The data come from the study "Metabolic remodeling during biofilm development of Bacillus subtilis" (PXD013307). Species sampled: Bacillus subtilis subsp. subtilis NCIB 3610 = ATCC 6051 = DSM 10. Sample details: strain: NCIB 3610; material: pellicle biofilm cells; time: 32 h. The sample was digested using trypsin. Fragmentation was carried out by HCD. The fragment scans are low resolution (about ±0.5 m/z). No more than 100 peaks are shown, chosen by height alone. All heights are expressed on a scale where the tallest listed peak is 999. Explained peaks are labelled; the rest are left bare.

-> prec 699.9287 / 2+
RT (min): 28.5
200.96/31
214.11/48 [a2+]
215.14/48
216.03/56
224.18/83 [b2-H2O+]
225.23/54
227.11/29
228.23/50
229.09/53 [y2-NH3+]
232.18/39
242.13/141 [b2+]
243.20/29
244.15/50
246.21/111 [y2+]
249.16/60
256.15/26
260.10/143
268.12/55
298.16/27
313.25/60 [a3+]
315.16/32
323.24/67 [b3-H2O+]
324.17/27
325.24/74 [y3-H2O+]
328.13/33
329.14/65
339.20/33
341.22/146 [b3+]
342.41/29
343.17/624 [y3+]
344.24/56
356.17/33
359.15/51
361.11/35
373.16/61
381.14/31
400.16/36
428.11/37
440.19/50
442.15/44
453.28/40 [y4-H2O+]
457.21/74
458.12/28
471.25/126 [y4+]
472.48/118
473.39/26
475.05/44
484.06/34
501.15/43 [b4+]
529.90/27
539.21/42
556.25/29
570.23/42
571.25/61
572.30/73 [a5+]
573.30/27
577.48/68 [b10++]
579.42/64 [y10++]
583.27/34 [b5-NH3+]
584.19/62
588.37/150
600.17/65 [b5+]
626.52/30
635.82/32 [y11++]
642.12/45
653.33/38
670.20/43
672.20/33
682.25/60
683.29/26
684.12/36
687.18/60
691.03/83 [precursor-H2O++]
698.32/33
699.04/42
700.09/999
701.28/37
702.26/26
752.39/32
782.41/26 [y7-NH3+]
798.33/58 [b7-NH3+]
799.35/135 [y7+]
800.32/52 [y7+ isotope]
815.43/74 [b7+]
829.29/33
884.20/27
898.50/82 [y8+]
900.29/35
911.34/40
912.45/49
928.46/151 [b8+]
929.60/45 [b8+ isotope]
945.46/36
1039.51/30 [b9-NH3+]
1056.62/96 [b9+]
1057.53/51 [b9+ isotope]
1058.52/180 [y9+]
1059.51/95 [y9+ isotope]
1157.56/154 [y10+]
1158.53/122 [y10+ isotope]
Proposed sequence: KLVC[Carbamidomethyl]VTNLKPVK
Probability correct: 0.99
Close rivals: nothing close
PTMs: carbamidomethylation on C4 | Precursor mass error: +0.0 ppm | Matched intensity: 47% | From protein: Methionine--tRNA ligase (metG, P37465) | Position in protein: 618-629 | Protein's organism: Bacillus subtilis | Observed mass: 1397.843 Da | Order taken from the database: T6-N7, V11-K12